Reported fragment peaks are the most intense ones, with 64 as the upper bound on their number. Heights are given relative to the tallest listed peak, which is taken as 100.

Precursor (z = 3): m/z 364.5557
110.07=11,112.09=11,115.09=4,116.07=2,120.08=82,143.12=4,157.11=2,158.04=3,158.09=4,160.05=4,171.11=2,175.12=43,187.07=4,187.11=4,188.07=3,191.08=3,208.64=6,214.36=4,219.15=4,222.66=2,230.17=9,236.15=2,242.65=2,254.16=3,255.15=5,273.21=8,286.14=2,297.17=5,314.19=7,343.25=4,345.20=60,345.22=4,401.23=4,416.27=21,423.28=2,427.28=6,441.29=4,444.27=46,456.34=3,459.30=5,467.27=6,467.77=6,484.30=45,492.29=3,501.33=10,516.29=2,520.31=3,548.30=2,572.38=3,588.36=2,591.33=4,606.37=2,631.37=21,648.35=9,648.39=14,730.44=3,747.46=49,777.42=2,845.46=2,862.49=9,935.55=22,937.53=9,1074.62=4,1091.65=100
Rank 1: [TMT6plex]-DVFGLRR (98%)
Modifications: a TMT 6/10/11-plex tag on the N-terminus
Theoretical neutral mass: 1090.6450 Da
Error: +0.2 ppm
Intensity explained: 75%
Explained peaks:
112.09 immonium R-NH3
120.08 immonium F
143.12 internal-GL-CO
157.11 y1-H2O
158.09 y1-NH3
171.11 internal-GL
175.12 y1
222.66 y3(2+)
230.17 whole tag
242.65 y4-NH3(2+)
314.19 y2-NH3
345.20 b1
416.27 a2
427.28 y3-NH3
444.27 b2
484.30 y4-NH3
501.33 y4
591.33 b3
631.37 y5-NH3
648.35 b4
648.39 y5
730.44 y6-NH3
747.46 y6
1091.65 parent

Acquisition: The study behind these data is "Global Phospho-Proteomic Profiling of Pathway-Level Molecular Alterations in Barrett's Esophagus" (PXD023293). In terms of species, the sample is from Homo sapiens. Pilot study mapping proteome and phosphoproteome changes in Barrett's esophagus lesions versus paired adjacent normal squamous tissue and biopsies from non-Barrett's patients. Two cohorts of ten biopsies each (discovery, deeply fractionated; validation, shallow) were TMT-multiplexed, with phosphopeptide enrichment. Biopsies lysed in 8 M urea, homogenized, reduced/alkylated, trypsin digested, TMT-11plex labelled and pooled; offline reverse-phase fractionation (discovery cohort); TiO2 phosphopeptide enrichment; Easy nLC 1200 nanoflow LC on Q Exactive HF-X, HCD; MaxQuant search. Sample conditions: material: esophageal biopsy; multiplexed: Barrett's esophagus, paired adjacent normal and non-Barrett's control biopsies. The sample was digested using trypsin. The experiment used Q Exactive HF-X as its mass spectrometer. The software merged each recognised isotope cluster into one peak at charge 1.